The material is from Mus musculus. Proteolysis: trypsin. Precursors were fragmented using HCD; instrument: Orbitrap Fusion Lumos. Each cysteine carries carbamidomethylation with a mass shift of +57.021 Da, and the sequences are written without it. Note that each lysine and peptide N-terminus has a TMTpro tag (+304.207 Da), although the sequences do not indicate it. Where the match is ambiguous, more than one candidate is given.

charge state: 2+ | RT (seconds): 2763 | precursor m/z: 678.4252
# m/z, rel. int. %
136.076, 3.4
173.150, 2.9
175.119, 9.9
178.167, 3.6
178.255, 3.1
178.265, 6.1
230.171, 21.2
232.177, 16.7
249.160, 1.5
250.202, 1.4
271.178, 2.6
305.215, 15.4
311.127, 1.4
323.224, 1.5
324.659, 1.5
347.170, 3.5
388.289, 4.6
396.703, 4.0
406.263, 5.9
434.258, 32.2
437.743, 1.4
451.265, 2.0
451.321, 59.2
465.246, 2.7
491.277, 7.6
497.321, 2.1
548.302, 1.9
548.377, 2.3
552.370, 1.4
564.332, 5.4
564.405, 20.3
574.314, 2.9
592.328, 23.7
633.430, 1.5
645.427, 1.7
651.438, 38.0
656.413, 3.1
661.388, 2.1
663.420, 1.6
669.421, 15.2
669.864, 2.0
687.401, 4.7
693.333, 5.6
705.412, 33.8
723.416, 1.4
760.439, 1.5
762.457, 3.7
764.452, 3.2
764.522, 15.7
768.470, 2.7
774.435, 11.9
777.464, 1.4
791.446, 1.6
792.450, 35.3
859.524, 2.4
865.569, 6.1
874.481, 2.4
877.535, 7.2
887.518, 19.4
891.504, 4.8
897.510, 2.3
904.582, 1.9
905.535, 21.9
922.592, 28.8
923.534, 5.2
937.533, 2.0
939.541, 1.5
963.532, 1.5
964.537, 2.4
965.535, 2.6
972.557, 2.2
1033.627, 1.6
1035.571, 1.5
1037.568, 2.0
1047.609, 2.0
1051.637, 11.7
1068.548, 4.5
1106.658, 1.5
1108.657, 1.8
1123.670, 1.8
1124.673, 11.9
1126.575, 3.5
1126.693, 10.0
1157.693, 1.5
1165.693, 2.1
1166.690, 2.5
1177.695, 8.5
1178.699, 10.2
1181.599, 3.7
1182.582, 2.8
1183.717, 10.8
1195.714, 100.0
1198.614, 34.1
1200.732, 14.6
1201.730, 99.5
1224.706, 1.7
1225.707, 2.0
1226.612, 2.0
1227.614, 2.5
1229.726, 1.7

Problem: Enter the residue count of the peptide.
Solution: It has 7 residues.

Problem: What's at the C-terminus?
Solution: Residue: lysine (K).

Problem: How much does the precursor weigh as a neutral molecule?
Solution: 1354.836 Da, the result of (m/z minus 1.00728) times 2.

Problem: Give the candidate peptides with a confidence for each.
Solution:
#1 EGTLSIK 99%

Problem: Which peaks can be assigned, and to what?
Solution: 305.215: intact tag, 406.263: a1, 434.258: b1, 451.321: y1, 491.277: b2, 564.332: a3, 564.405: y2, 574.314: b3-H2O, 592.328: b3, 633.430: y3-H2O, 651.438: y3, 669.421: prec-H2O^2, 687.401: b4-H2O, 705.412: b4, 764.452: a5, 764.522: y4, 774.435: b5-H2O, 792.450: b5, 865.569: y5, 877.535: a6, 887.518: b6-H2O, 904.582: y6-H2O, 905.535: b6, 922.592: y6
Probable second peptide in the scan: CNNVLYIR [z=2] - 175.119: y1, 451.265: y3, 663.420: y5, 693.333: b3, 777.464: y6, 891.504: y7, 1068.548: b6